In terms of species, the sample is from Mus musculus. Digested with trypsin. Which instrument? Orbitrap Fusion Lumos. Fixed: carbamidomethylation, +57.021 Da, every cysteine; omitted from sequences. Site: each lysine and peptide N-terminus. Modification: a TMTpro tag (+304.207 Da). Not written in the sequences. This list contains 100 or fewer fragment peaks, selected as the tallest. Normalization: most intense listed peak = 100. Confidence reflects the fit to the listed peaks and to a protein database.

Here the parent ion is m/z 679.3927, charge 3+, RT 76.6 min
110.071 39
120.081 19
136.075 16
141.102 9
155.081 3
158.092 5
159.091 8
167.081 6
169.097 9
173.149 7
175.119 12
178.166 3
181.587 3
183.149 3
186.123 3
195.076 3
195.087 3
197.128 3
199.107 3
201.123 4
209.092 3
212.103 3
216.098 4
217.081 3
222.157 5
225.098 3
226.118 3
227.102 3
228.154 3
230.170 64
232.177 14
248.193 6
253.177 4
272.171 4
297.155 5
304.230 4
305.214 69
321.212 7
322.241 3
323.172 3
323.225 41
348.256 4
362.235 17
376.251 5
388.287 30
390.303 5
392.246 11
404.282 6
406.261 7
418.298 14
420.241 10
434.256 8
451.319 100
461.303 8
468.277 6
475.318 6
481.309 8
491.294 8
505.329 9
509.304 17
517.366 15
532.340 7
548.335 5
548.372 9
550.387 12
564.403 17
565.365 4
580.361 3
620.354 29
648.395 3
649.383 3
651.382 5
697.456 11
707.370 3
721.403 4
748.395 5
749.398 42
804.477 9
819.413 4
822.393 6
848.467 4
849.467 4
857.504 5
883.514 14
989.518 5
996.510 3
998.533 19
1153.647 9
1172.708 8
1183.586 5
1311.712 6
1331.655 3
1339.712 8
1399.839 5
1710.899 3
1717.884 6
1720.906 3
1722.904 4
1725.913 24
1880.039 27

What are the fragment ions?
451.319 [y1], 305.214 [cleaved tag], 120.081 [imm. F], 883.514 [y5], 550.387 [y2], 697.456 [y3], 1153.647 [b4], 491.294 [b1], 159.091 [imm. W], 1339.712 [b6], 1311.712 [a6]

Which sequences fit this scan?
#1 WKDDGEFVK, probability 0.99

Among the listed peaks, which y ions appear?
y1, y2, y3 and y5.

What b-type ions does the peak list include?
b1, b4 and b6.